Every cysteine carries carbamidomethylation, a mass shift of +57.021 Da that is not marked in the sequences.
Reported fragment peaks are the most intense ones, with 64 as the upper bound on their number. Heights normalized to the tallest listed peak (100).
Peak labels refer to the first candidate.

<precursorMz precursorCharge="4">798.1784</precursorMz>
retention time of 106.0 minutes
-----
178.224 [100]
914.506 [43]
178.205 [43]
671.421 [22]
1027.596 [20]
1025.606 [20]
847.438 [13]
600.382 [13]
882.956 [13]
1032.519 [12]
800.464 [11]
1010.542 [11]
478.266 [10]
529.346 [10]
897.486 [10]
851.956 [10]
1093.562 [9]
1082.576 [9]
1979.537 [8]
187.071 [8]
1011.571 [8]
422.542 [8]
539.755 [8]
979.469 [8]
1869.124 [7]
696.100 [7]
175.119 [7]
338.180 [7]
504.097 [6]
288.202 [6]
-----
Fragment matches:
175.119 → y1 +R
288.202 → y2 +L
529.346 → y4 +QI
600.382 → y5 +A
671.421 → y6 +A
800.464 → y7 +E
914.506 → y8 +N
1027.596 → y9 +L
187.071 → b2 +EG
1032.519 → b19^2
897.486 → y8-NH3
478.266 → b5-H2O
851.956 → b15-NH3^2
Leading candidate: EGLPVALDK(+114.04)HILGFDTGDAVLNEAAQILR, strong, 90%
PTMs: a diglycine remnant of ubiquitin on K9; Chemical formula: C141H229N39O45; Precursor error: +0.5 ppm; Intensity explained: 39%; Cleavages seen: 10 of 28; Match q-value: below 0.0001; From protein: RNA transcription, translation and transport factor protein (RTRAF, Q9Y224); Order taken from the database: E1-G2, L3-A19, Q26-I27

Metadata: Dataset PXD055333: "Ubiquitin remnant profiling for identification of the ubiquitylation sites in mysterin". Derived from Homo sapiens. The sample: strain: HEK293T; material: cells; genotype: mysterin RZ finger mutant (H4509A) overexpression; extract: K-ε-GG ubiquitin remnant peptide enrichment. The digest was prepared with trypsin. Acquisition: HCD on Orbitrap Fusion Lumos.